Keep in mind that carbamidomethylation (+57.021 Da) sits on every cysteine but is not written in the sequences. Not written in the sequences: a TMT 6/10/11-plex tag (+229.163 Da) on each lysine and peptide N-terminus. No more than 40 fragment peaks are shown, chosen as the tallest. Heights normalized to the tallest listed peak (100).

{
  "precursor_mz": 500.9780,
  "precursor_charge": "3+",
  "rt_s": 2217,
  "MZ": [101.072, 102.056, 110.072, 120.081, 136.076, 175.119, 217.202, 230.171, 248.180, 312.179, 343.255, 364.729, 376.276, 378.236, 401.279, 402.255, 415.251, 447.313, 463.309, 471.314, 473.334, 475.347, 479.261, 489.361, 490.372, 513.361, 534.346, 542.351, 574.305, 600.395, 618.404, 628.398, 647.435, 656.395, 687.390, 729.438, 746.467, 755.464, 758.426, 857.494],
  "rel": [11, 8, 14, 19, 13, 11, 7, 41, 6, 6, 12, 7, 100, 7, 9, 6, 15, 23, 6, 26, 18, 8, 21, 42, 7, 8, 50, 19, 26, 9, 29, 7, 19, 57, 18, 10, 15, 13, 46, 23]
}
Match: LQANVQELK [very high, 99%]
Mods: only the fixed ones; Theoretical neutral mass: 1499.9077 Da; Order taken from the database: none
What each peak is: 376.276 y1+ | 656.395 b4+ | 489.361 y2+ | 230.171 intact tag | 618.404 y3+ | 471.314 b2+ | 542.351 b3+ | 746.467 y4+ | 755.464 b5+ | 343.255 b1+ | 101.072 imm Q | 729.438 y4-NH3+ | 600.395 y3-H2O+ | 102.056 imm E | 364.729 y4-H2O++ | 628.398 a4+
Likely interfering peptide: TQDIAVISAK (3+), giving 447.313 y2+ | 534.346 y3+ | 574.305 b3+ | 647.435 y4+ | 687.390 b4+ | 758.426 b5+ | 857.494 b6+

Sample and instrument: Biological source: Rattus norvegicus. Sample conditions: material: adenohypophysis; multiplexed conditions: negative control and GnRH (gonadorelin) treated. Digested with trypsin. Note that the data were acquired on Q Exactive HF with HCD fragmentation.